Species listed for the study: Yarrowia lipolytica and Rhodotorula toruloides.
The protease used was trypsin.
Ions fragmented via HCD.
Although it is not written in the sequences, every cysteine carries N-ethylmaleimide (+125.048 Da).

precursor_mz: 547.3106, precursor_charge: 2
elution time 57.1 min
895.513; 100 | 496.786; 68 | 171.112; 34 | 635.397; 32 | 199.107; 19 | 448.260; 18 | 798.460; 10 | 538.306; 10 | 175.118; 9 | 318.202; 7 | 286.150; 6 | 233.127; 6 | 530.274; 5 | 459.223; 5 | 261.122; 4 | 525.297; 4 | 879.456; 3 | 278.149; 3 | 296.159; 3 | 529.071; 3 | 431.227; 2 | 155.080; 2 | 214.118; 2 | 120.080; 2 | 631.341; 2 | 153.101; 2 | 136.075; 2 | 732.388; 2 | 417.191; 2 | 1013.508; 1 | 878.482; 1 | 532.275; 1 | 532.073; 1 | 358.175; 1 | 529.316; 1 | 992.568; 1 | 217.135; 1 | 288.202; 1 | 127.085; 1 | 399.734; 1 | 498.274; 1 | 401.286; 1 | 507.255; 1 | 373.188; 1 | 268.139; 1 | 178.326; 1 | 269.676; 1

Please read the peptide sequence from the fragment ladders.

The precursor, m/z 547.3106 with charge state 2+, has neutral mass 1092.607 Da.

The y-ion series, read from the C-terminus, with a start of 19.018 (water plus a proton):
y1 175.118: +156.100 = R
y2 288.202: +113.084 = L/I
y3 401.286: +113.084 = L/I
y5 635.397: +234.111 = possibly A + Y, or F + S, or H + P
y6 798.460: +163.063 = Y
y7 895.513: +97.053 = P
y8 992.568: +97.055 = P
What is left from the last y ion to MH+: 101.05 = T

b ladder as read from the N-terminus, with a proton (1.007) as the base:
b2 199.107: +198.100 = possibly P + T
b3 296.159: +97.052 = P
b4 459.223: +163.064 = Y

Partial sequence: TPPY<gap 234.111>LLR. Leu and Ile weigh the same, so both are written L.

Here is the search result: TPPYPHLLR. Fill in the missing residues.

The gap of 234.111 is PH, calculated 234.112.
Whole peptide: calculated 1092.608 Da, measured 1092.607.

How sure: secure, 99%
Fragment matches:
- imm Y, 136.08
- a_2, 171.11
- y_1, 175.12
- b_2, 199.11
- internal PY-CO, 233.13
- internal PY, 261.12
- y_4++, 269.68
- b_3-H2O, 278.15
- y_2, 288.20
- b_3, 296.16
- y_5++, 318.20
- internal PPY, 358.18
- y_6++, 399.73
- y_3, 401.29
- a_4, 431.23
- y_7++, 448.26
- b_4, 459.22
- y_8++, 496.79
- p-H2O++, 538.31
- y_5, 635.40
- y_6, 798.46
- y_7-NH3, 878.48
- y_7, 895.51
- y_8, 992.57